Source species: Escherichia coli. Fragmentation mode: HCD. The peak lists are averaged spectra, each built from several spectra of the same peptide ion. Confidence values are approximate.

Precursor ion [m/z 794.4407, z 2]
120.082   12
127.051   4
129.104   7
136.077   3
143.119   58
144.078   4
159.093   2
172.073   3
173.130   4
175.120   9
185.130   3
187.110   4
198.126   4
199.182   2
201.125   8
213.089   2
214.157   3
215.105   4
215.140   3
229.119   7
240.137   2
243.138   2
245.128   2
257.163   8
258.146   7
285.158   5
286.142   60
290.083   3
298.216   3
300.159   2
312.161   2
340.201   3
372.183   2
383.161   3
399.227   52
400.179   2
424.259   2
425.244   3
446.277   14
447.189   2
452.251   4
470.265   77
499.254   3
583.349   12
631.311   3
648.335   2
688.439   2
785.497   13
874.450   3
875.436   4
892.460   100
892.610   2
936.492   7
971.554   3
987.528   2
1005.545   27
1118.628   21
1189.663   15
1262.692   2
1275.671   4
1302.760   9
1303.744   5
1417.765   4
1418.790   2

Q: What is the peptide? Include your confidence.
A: [Carbamidomethyl]-IDLALLPFSDALSR (firm)

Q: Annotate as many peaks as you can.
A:
175.120: y1
446.277: y4
648.335: y6
892.460: y8
1005.545: y9
1118.628: y10
1189.663: y11
1302.760: y12
286.142: b2
399.227: b3
470.265: b4
583.349: b5
245.128: y2-NH3
631.311: y6-NH3
874.450: y8-H2O
875.436: y8-NH3
987.528: y9-H2O
452.251: b4-H2O
143.119: a1
258.146: a2
173.130: int LS-CO
185.130: int LA
201.125: int LS
229.119: int DL
298.216: int LAL
300.159: int DLA
447.189: int PFSD
120.082: immonium F
1303.744: y12 isotope

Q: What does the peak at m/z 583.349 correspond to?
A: The peak at m/z 583.349 is assigned to b5, which represents the first 5 residues (IDLAL), charge 1+.

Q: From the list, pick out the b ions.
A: b2, b3, b4 and b5.

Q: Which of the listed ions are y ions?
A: y1, y4, y6, y8, y9, y10, y11 and y12.

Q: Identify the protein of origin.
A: Thiamine-monophosphate kinase (thiL, P0AGG0), residues 234 to 247.